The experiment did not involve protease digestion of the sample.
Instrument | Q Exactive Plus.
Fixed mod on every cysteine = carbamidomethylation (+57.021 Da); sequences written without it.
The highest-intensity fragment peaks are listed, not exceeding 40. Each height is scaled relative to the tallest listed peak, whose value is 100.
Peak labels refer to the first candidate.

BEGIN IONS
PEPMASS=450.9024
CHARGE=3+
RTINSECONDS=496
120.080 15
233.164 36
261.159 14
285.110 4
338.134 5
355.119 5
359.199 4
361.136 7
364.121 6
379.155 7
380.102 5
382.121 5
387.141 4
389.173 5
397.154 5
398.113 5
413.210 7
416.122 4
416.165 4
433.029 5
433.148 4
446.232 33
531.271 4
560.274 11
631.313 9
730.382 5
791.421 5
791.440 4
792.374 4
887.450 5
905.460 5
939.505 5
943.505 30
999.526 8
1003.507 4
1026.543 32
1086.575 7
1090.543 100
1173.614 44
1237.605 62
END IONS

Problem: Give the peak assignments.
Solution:
446.23,y4
560.27,y5 +N
631.31,y6 +A
730.38,y7 +V
943.51,y9 +GR
1090.54,y10 +M(ox)
1237.61,y11 +F
413.21,y11^3
261.16,b2 +LF
791.42,b7
905.46,b8 +N
1026.54,y10-64
1173.61,y11-64
887.45,b8-18
233.16,a2
120.08,immonium F

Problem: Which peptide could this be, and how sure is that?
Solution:
#1 LFM(ox)GRVANPSRS | confident, 99%